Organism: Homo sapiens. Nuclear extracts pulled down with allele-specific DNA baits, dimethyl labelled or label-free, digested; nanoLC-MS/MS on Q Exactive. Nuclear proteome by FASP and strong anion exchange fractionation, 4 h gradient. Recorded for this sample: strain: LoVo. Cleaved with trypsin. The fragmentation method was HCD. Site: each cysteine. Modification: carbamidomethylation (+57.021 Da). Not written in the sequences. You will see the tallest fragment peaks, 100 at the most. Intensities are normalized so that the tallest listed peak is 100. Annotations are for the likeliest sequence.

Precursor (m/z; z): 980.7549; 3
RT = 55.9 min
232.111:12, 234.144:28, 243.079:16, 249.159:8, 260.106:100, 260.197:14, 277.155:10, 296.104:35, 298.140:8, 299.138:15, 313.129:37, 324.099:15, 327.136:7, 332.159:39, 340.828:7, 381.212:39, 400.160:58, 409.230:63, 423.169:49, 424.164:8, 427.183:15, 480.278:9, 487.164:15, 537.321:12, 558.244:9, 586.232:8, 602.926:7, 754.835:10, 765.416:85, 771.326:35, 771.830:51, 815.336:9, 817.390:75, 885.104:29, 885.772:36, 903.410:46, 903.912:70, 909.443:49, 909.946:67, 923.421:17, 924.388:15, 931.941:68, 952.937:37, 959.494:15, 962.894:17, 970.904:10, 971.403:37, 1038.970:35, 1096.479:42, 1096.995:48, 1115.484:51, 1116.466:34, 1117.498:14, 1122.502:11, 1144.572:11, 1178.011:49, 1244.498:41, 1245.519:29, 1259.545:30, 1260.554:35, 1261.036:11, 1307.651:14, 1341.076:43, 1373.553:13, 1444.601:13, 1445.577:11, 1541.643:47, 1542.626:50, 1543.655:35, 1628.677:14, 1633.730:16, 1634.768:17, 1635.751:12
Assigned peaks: 260.106 b_2, 765.416 y_6, 817.390 y_13++, 903.912 y_15++ isotope, 409.230 y_3, 423.169 b_3, 1178.011 y_20++, 903.410 y_15++, 1341.076 y_22++, 1096.479 y_19++, 952.937 y_16++, 1038.970 y_18++, 1259.545 y_21++, 959.494 y_8, 487.164 CYY internal, 1307.651 y_11, 232.111 a_2, 537.321 y_4, 1144.572 y_10, 586.232 b_4
What it could be: {"VCYYYDGDVGN(+0.98)YYYGQGHPMKPHR": "very high, 99%"}
Mods: deamidation on N11; Elemental formula: C133H178N34O39S2; Calculated monoisotopic mass: 2939.2432 Da; Observed mass: 2939.243 Da